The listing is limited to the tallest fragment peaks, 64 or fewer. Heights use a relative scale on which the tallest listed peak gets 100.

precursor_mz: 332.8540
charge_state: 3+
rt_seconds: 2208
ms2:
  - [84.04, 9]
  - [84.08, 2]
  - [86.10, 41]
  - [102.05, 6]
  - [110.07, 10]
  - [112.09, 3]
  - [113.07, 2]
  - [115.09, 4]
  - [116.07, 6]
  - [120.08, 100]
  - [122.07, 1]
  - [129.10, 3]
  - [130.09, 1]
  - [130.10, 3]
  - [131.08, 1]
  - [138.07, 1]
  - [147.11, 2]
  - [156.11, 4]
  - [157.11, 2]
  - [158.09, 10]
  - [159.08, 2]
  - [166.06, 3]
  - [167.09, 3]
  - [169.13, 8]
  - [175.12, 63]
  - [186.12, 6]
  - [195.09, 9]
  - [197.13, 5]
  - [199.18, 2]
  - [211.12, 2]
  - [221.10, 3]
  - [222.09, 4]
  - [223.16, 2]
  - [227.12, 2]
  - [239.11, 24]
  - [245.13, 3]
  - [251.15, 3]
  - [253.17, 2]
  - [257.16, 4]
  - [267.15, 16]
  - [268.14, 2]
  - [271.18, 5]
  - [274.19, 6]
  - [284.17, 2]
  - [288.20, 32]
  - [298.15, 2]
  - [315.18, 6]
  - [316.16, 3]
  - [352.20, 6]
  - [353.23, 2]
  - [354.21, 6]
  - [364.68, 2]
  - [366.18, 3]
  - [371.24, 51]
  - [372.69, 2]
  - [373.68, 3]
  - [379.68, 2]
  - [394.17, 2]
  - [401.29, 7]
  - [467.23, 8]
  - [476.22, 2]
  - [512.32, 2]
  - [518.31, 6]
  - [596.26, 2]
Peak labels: 84.04 -> immonium E-H2O, 86.10 -> immonium L/I, 102.05 -> immonium E, 110.07 -> immonium H, 112.09 -> immonium R-NH3, 157.11 -> y1-H2O, 158.09 -> y1-NH3, 175.12 -> y1, 211.12 -> a2, 221.10 -> b2-H2O, 239.11 -> b2, 271.18 -> y2-NH3, 288.20 -> y2, 352.20 -> b3, 366.18 -> int. HLD, 401.29 -> y3, 467.23 -> b4, 512.32 -> y4-H2O, 596.26 -> b5
ID: THLDELIR, 99%
Mods: none | Chemical formula: C43H73N13O14 | Mass error: +0.2 ppm | Matched intensity: 44% | Cleavages seen: 6 of 7 | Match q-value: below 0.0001 | Protein's organism: Toxoplasma gondii | Precursor neutral mass: 995.540 Da | Stretches of unproven order: T1-H2

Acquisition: Organism of origin: Toxoplasma gondii ME49. Conditions of this sample: strain: ME49; extract: in-gel tryptic digest. Proteins were proteolysed with trypsin. These spectra were measured on Orbitrap Eclipse.